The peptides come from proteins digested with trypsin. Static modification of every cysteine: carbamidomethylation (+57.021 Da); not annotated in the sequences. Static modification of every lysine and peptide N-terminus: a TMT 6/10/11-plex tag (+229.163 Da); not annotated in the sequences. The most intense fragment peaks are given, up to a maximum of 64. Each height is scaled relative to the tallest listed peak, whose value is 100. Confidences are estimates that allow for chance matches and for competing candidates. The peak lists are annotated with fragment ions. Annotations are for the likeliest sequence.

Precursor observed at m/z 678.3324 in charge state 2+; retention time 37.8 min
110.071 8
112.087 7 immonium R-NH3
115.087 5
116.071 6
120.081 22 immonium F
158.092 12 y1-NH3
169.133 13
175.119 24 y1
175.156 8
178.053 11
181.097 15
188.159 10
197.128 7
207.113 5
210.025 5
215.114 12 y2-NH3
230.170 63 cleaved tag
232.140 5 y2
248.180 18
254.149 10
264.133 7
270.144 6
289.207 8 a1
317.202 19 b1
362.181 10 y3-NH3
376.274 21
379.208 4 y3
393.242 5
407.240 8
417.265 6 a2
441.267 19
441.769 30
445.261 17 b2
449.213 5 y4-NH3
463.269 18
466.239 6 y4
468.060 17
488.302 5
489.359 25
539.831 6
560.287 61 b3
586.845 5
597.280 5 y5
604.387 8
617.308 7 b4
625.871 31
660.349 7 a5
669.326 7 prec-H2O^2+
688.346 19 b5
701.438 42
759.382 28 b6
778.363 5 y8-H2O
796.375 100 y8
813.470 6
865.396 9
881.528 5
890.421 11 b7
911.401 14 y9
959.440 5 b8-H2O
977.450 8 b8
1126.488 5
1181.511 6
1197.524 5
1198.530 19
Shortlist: {"SQN(deam)GAAMSFGR": "99%"}
Modifications: deamidation on N3
Formula: C53[13C]4H91N16[15N]O19S
Calculated mass: 1354.6502 Da
Precursor error: +0.0 ppm
Explained intensity: 54%
Bonds covered: 10 of 10
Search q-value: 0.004